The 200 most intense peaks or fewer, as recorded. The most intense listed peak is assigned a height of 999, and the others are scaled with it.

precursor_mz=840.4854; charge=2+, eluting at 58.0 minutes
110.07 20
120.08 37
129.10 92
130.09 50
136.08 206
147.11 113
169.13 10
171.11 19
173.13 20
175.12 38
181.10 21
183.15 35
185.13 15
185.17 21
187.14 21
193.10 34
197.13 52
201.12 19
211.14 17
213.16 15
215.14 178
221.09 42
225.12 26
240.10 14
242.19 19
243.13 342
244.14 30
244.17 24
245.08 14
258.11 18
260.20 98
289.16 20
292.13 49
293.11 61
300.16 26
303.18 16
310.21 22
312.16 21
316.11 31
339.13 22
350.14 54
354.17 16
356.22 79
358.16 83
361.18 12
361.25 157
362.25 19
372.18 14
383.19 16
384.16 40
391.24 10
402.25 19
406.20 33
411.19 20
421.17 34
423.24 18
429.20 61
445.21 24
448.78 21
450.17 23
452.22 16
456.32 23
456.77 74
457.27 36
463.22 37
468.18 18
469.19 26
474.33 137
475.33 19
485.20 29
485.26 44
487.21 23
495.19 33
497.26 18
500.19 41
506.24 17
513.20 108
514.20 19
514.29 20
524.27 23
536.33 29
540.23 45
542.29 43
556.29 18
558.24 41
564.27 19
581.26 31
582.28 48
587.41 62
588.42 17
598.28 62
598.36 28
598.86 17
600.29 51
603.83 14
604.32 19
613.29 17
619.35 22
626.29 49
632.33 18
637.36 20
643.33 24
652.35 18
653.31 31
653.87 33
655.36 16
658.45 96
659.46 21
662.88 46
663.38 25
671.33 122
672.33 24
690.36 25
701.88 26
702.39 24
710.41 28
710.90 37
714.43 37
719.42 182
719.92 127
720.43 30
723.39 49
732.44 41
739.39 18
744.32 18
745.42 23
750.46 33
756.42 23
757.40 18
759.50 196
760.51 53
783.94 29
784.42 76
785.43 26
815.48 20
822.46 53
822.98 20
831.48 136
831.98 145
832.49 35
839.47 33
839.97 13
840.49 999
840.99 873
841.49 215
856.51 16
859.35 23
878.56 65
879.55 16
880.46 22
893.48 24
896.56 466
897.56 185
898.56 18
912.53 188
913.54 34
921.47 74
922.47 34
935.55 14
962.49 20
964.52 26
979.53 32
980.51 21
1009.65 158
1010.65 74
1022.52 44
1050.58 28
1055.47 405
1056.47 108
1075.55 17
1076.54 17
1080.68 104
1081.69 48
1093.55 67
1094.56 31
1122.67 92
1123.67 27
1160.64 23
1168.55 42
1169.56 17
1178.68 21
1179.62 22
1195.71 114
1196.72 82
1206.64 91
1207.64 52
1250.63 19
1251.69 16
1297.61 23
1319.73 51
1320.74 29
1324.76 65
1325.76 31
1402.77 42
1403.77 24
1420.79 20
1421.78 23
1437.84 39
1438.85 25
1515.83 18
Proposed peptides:
1. LELEDAIHTAILTLK (99%)
Monoisotopic mass: 1678.9505 Da | From protein: Proteasome subunit alpha type-2 (PSMA2, P25787) | Taxon: Homo sapiens | Precursor neutral mass: 1678.956 Da
Assigned peaks: 110.07 H immonium, 129.10 y1-H2O, 130.09 y1-NH3, 147.11 y1, 185.13 internal AI, 215.14 a2, 225.12 b2-H2O, 242.19 y2-H2O, 243.13 b2, 244.14 b2 isotope, 245.08 internal ED, 260.20 y2, 300.16 internal DAI, 316.11 internal EDA, 354.17 internal ELE-H2O, 356.22 b3, 358.16 internal LED, 361.25 y3, 362.25 y3 isotope, 372.18 internal ELE, 423.24 internal AIHT, 429.20 internal LEDA, 448.78 y8²⁺, 456.32 y4-H2O, 457.27 a4, 474.33 y4, 475.33 y4 isotope, 485.26 b4, 487.21 internal ELED, 582.28 b5-H2O, 587.41 y5, 588.42 y5 isotope, 598.36 y11²⁺, 598.86 y11²⁺ isotope, 600.29 b5, 603.83 b11²⁺, 643.33 a6, 653.31 b6-H2O, 653.87 y12-H2O²⁺, 658.45 y6, 659.46 y6 isotope, 662.88 y12²⁺, 663.38 y12²⁺ isotope, 671.33 b6, 672.33 b6 isotope, 701.88 b13-H2O²⁺, 702.39 b13-H2O²⁺ isotope, 710.41 y13-H2O²⁺, 710.90 y13-NH3²⁺, 719.42 y13²⁺, 719.92 y13²⁺ isotope, 759.50 y7, 760.51 y7 isotope, 783.94 y14²⁺, 831.48 precursor-H2O²⁺, 831.98 precursor-H2O²⁺ isotope, 840.49 precursor²⁺, 840.99 precursor²⁺ isotope, 841.49 precursor²⁺ 2nd isotope, 878.56 y8-H2O, 879.55 y8-H2O isotope, 893.48 a8, 896.56 y8, 897.56 y8 isotope, 898.56 y8 2nd isotope, 921.47 b8, 922.47 b8 isotope, 1009.65 y9, 1010.65 y9 isotope, 1022.52 b9, 1075.55 b10-H2O, 1080.68 y10, 1081.69 y10 isotope, 1093.55 b10, 1094.56 b10 isotope, 1178.68 y11-NH3, 1195.71 y11, 1196.72 y11 isotope, 1206.64 b11, 1207.64 b11 isotope, 1319.73 b12, 1320.74 b12 isotope, 1324.76 y12, 1325.76 y12 isotope, 1402.77 b13-H2O, 1403.77 b13-H2O isotope, 1437.84 y13, 1438.85 y13 isotope

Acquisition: The sample was prepared from Homo sapiens. The fragmentation method was HCD.